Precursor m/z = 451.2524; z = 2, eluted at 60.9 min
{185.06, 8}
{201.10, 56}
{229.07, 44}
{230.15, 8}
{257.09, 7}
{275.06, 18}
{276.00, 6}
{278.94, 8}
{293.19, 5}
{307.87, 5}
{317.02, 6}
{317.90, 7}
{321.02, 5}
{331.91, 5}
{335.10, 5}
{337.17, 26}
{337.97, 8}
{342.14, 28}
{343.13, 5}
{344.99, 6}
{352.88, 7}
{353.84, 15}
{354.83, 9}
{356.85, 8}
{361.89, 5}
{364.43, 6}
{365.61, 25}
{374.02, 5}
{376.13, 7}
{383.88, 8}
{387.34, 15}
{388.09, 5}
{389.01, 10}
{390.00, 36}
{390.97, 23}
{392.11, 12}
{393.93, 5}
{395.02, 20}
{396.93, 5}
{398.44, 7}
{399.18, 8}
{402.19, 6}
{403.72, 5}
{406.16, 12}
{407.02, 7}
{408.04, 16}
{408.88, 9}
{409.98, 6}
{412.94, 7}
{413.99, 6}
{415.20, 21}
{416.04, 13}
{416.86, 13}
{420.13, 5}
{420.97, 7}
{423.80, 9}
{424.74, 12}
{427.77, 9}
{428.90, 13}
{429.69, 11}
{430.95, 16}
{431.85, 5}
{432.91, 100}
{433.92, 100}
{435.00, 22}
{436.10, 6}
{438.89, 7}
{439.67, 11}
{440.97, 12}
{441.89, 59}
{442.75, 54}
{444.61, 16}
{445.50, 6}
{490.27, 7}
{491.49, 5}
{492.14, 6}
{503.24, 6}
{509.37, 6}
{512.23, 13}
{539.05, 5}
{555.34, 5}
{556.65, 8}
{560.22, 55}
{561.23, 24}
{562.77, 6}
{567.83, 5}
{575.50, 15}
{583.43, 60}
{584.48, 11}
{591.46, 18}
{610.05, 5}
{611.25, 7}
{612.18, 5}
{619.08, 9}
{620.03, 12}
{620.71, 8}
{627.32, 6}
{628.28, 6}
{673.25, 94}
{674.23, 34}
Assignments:
201.10	a_2
229.07	b_2
257.09	y_2-H2O
275.06	y_2
337.17	y_6²⁺
342.14	b_3
390.00	y_3
399.18	b_4
441.89	prec-H2O²⁺
503.24	y_4
512.23	b_5
560.22	y_5
561.23	y_5 isotope
627.32	b_6
673.25	y_6
674.23	y_6 isotope
Proposed peptide: DILGIDQK
Confidence: very high
Other candidates: none
Modified residues: none | Formula: C39H68N10O14 | Intensity explained: 33% | Bonds covered: 5 of 7

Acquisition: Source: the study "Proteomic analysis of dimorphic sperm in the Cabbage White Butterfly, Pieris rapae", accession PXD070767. Material from Pieris rapae rapae was analysed. The sample: health: wild-caught adult male. Proteins were cut into peptides with trypsin. For these measurements the instrument was Orbitrap Fusion Lumos and fragmentation was done by CID. Low-resolution MS/MS; allow 0.5 m/z on fragment masses.